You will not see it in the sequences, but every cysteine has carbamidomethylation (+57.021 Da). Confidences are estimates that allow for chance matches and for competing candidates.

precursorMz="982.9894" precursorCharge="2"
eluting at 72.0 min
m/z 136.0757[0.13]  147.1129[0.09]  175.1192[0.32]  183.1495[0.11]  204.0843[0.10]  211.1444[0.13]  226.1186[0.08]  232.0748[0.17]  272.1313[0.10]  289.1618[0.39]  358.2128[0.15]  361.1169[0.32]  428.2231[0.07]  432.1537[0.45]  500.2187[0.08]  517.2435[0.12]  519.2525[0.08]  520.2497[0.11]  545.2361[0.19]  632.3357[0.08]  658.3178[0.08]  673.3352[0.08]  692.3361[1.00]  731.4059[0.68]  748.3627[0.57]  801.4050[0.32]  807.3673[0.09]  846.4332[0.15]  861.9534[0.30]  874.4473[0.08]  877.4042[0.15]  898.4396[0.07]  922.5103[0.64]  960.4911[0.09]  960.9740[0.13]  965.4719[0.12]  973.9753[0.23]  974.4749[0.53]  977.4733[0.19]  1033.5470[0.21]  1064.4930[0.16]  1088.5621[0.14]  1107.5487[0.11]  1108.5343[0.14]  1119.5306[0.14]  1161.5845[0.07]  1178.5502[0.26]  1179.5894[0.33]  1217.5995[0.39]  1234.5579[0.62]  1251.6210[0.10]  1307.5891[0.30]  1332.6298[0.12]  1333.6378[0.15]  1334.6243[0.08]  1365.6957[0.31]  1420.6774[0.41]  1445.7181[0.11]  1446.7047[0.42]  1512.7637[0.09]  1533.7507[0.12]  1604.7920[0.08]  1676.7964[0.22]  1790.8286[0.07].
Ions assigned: {"175.1192": "y1 +R", "289.1618": "y2 +N", "519.2525": "y4 +TE", "632.3357": "y5 +L", "731.4059": "y6 +V", "846.4332": "y7 +D", "1088.5621": "y9 +IE", "1217.5995": "y10 +E", "1332.6298": "y11 +D", "1445.7181": "y12 +I", "801.4050": "y13^2 +R", "520.2497": "b4", "748.3627": "b6 +ID", "877.4042": "b7 +E", "1119.5306": "b9 +IE", "1234.5579": "b10 +D", "1333.6378": "b11 +V", "1446.7047": "b12 +L", "1676.7964": "b14 +TE", "1790.8286": "b15 +N", "272.1313": "y2-NH3", "658.3178": "b11-H2O^2", "973.9753": "parent-H2O^2", "974.4749": "parent-NH3^2", "136.0757": "Imm-Y"}
Proposed peptide: YAERIDEIEDVLTENR (prob. 90%)
Modified residues: none | Formula: C83H133N23O32 | Intensity explained: 45% | Source protein: Complex I-49kD (100114733, A0A7M6UFJ3) | Position in protein: 255-270 | Protein's organism: Nasonia vitripennis | Precursor neutral mass: 1963.964 Da | Order not fixed by the main ion series: Y1-E3, I8-E9, T13-E14
Looks chimeric with: CAEAILENSGLDPEQYR [z=2] - b2 232.0748, b3 361.1169, b4 432.1537, b5 545.2361, y5 692.3361, y6 807.3673, y8 977.4733, y9 1064.4930, y10 1178.5502, y11 1307.5891, y12 1420.6774, y13 1533.7507, y14 1604.7920

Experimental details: Taxonomy: Nasonia vitripennis. Digestion was done with trypsin. The mass spectrometer was Q Exactive HF.